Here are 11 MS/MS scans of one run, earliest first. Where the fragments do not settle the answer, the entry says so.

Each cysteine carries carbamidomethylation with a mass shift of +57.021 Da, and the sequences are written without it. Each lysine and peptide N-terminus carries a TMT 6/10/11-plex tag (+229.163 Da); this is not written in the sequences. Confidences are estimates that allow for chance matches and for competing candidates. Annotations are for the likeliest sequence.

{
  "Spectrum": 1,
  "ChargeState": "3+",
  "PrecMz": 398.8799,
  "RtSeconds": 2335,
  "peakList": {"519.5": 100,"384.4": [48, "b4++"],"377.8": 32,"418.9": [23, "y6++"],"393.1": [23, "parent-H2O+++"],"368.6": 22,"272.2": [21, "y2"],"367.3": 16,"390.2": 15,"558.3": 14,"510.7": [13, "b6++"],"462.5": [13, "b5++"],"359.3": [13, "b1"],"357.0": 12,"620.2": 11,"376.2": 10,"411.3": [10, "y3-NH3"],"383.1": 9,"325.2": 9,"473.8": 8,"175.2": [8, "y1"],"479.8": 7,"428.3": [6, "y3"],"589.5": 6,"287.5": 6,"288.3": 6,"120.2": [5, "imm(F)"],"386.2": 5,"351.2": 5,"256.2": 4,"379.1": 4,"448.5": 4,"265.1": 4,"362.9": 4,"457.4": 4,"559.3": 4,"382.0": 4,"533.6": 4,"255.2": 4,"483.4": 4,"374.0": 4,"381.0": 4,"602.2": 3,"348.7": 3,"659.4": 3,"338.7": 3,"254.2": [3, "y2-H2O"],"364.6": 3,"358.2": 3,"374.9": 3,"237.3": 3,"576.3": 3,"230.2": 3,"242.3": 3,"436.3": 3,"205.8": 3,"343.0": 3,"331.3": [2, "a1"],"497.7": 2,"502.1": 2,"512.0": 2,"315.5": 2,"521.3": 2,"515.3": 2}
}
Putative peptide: ECTFRPR (fairly high, 90%)
Share of listed intensity explained: 32%
Backbone bonds with an ion: 4 of 6
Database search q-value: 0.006
Order not fixed by the main ion series: C2-F4

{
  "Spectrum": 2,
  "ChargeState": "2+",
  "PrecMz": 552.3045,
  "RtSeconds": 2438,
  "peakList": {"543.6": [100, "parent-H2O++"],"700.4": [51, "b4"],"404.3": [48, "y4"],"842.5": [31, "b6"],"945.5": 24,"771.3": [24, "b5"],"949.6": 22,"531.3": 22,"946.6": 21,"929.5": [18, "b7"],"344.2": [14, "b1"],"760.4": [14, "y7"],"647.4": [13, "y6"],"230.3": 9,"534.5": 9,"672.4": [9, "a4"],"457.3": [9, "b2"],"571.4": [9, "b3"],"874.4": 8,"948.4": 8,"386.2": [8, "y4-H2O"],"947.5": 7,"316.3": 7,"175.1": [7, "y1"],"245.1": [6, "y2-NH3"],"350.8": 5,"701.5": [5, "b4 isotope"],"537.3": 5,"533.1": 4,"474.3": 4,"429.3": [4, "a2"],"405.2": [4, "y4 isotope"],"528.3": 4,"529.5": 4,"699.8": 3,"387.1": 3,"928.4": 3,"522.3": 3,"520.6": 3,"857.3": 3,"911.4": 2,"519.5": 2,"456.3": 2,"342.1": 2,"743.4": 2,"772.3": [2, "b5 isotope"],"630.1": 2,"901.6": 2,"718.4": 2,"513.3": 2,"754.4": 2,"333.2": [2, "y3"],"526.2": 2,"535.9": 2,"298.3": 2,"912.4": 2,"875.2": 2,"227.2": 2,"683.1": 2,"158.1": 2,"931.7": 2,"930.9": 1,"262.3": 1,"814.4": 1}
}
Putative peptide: NLNEAASR (fairly high, 90%)
Share of listed intensity explained: 63%
Backbone bonds with an ion: 7 of 7
Order not fixed by the main ion series: none

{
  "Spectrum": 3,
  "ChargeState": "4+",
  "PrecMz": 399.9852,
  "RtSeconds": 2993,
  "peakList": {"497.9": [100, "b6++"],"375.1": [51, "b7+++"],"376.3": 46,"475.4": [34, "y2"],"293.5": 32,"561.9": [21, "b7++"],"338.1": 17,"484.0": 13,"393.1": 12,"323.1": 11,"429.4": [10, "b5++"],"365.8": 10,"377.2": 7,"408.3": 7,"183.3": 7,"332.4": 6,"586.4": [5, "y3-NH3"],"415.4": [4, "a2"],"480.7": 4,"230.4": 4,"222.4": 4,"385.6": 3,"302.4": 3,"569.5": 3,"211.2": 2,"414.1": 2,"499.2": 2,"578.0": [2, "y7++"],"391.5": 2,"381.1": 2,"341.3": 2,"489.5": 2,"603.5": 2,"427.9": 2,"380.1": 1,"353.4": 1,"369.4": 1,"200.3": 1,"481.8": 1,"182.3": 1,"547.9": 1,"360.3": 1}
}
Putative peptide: GRPWMHQVK (medium, 75%)

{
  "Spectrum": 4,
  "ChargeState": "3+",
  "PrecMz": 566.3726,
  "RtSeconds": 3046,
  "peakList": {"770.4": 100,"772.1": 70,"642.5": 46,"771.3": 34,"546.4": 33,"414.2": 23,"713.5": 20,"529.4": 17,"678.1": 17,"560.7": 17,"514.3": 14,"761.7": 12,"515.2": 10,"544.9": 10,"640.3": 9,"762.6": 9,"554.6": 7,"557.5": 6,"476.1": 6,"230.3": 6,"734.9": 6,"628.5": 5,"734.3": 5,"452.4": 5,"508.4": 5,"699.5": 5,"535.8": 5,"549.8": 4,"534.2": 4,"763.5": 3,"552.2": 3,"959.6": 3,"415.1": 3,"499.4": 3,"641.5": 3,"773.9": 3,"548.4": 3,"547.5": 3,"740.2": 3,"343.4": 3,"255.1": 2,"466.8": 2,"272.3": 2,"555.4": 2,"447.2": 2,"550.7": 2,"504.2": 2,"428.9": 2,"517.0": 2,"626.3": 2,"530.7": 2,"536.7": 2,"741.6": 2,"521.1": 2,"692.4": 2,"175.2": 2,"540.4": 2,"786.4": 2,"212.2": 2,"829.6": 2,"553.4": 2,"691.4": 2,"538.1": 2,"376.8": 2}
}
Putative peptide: unassigned

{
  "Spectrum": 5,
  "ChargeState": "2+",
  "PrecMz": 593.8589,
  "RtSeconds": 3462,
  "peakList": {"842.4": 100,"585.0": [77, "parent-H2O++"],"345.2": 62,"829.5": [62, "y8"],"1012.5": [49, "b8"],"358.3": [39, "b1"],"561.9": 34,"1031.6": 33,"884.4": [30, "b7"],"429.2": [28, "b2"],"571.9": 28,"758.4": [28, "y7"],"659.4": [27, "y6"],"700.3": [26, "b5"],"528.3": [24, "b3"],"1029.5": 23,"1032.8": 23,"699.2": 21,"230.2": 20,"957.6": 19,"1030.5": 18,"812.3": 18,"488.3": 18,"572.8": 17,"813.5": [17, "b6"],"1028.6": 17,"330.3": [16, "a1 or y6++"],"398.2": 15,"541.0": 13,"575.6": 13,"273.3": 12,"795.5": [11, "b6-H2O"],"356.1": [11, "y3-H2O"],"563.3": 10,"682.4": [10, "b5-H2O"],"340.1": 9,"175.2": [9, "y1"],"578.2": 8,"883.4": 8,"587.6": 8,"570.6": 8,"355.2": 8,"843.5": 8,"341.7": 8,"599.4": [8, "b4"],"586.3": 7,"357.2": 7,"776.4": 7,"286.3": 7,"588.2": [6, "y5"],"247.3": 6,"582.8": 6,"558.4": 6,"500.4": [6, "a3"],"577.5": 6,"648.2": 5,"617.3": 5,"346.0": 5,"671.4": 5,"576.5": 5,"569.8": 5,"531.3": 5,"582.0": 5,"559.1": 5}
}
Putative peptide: QAVATLAQR (high, 99%)
Share of listed intensity explained: 42%
Backbone bonds with an ion: 8 of 8
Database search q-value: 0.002
Order not fixed by the main ion series: none

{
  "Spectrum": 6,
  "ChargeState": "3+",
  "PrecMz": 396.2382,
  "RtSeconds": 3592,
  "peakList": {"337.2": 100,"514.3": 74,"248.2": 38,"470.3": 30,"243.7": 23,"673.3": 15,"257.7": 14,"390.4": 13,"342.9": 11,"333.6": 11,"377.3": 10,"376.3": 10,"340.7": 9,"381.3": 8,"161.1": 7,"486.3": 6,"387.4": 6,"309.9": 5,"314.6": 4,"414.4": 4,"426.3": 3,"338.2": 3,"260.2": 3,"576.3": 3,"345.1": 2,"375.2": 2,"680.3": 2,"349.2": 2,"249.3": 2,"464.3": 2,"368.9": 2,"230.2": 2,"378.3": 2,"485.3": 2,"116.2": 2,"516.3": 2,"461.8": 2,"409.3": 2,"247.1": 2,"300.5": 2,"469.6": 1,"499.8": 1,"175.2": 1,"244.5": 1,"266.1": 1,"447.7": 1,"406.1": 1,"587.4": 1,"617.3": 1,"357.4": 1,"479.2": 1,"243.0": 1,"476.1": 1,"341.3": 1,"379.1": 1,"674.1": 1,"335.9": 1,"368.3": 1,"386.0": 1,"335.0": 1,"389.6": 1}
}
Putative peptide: unknown

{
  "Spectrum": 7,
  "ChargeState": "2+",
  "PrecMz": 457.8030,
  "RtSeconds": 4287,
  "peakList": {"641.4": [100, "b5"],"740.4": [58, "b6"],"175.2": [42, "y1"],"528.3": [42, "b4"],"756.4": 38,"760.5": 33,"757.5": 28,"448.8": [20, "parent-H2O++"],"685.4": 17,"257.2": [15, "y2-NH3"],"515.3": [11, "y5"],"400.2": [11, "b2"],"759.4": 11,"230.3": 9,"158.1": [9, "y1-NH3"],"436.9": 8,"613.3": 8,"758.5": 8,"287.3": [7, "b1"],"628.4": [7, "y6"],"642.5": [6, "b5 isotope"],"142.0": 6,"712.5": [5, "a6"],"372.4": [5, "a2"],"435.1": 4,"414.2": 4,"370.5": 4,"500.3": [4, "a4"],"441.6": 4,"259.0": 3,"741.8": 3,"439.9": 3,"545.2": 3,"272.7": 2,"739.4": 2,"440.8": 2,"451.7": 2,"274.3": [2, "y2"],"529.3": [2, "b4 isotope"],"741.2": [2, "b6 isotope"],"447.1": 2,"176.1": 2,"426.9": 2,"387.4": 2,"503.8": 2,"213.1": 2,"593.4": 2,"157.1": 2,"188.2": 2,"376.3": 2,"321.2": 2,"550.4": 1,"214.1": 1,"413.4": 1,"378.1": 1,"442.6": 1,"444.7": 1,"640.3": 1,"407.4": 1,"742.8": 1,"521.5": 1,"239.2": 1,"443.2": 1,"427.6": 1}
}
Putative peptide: GLGAIVR (medium, 65%)

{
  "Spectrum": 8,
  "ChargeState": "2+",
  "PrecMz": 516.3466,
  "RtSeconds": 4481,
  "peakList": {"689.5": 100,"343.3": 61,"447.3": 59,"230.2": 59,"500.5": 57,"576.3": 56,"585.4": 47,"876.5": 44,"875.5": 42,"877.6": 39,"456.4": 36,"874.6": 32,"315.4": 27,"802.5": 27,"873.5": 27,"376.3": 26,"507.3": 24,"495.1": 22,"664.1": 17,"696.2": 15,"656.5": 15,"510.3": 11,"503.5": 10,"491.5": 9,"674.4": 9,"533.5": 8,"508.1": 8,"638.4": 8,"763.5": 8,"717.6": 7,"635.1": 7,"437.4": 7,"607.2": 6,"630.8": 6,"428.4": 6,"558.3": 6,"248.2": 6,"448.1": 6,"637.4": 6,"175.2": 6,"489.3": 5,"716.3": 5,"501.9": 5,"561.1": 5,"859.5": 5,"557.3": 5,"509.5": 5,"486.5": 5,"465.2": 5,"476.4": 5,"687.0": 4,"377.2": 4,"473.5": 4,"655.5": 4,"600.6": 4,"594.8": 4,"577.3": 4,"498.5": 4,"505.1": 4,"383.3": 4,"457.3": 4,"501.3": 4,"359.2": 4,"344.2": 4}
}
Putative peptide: unassigned

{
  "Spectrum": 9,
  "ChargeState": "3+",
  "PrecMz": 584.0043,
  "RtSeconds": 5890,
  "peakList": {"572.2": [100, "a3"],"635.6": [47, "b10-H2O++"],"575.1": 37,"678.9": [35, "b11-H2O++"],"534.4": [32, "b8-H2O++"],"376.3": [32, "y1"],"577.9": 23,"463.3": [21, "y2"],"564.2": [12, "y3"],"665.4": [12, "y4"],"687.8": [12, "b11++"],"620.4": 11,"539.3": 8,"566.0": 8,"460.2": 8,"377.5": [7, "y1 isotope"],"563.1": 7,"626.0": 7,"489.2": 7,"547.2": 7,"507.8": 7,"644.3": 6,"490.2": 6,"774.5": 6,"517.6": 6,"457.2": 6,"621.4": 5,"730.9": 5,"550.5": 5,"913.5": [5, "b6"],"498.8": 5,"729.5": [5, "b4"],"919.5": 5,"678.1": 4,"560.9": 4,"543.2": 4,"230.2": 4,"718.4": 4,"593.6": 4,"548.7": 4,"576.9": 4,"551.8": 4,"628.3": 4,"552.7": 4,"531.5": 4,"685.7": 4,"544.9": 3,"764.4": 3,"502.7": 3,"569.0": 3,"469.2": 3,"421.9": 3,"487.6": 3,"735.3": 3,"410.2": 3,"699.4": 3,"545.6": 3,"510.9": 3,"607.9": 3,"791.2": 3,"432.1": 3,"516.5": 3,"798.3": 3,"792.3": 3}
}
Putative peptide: ELQELATATTSK (fairly high, 85%)
Share of listed intensity explained: 52%
Backbone bonds with an ion: 6 of 11
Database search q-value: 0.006
Order not fixed by the main ion series: E1-E4, L5-A6, T7-A8

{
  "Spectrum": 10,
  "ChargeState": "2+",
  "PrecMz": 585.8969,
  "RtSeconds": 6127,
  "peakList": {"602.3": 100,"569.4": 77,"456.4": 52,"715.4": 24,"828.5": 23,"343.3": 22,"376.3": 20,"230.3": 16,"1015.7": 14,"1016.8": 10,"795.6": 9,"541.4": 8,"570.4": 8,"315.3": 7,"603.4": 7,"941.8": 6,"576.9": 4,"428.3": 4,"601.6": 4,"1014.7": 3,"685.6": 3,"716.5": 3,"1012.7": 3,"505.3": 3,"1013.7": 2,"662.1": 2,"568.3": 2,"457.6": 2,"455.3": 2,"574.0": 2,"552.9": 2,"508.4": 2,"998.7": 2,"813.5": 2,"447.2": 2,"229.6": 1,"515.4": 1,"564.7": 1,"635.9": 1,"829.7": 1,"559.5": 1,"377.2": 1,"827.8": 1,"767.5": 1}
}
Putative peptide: no reliable match

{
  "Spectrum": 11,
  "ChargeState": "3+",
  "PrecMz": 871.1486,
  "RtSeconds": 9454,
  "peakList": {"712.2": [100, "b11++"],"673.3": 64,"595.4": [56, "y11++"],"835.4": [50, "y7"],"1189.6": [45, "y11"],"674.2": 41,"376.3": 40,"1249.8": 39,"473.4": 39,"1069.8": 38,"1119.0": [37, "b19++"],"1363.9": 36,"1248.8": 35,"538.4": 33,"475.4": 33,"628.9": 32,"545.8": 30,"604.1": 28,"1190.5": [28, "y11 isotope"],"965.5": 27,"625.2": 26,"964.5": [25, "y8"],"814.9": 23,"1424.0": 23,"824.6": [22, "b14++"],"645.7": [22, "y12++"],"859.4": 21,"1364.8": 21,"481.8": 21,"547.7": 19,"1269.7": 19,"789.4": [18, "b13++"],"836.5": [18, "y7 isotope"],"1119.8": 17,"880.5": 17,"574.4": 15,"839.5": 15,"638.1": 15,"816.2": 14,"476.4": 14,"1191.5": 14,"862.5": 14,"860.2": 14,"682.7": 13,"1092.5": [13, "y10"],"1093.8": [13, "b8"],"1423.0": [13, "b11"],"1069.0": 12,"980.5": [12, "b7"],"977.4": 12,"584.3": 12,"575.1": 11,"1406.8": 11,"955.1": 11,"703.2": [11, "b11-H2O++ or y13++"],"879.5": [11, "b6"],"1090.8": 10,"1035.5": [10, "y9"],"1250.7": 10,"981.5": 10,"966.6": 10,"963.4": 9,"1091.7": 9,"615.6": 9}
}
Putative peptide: LQIPVVTLIDTPGAEPSFEAER (high, 99%)
Share of listed intensity explained: 34%
Backbone bonds with an ion: 10 of 21
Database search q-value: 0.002
Order not fixed by the main ion series: L1-V6, I9-D10, P16-E19, A20-R22

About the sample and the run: The sample analysed here came from Paratrimastix pyriformis. Sample details: material: cells; tmt channels: differential centrifugation subcellular fractions (LOPIT). Enzyme: trypsin. MS instrument: Orbitrap Fusion | fragmentation: CID. MS2 resolution: low (0.5 m/z tolerance).